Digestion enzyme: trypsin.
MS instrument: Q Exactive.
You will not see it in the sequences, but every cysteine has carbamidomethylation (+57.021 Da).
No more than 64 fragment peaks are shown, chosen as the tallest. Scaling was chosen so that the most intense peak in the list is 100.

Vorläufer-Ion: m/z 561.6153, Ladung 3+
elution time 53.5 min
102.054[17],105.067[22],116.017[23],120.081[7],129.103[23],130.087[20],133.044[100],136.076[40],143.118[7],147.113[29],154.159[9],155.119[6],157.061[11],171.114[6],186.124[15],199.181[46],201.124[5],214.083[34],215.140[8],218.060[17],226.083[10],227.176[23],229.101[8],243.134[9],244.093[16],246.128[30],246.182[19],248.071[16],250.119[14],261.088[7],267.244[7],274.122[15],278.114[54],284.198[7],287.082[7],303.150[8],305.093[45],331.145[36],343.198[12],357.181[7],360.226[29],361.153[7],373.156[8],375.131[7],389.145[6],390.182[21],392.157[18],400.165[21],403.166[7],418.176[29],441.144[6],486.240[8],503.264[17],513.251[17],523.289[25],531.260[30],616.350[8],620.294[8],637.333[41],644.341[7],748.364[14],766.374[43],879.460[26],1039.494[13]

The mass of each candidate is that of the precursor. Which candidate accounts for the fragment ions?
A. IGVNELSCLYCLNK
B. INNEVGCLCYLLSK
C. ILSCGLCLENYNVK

C, ILSCGLCLENYNVK. b and y ion matches: 2 for A, 1 for B and 11 for C.

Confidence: firm, 99%
Ion assignments:
imm E 102.054
y1-H2O 129.103
y1-NH3 130.087
imm C(cam) 133.044
imm Y 136.076
y1 147.113
a2 199.181
b2 227.176
y2 246.182
SCG-H2O internal 287.082
SCG internal 305.093
CGL internal 331.145
y3-NH3 343.198
LEN internal 357.181
y3 360.226
LSC internal 361.153
NYN internal 392.157
CLE internal 403.166
LSCG internal 418.176
a5 503.264
b5-H2O 513.251
y4 523.289
b5 531.260
a6 616.350
y5 637.333
b6 644.341
y6-H2O 748.364
y6 766.374
y7 879.460
y8 1039.494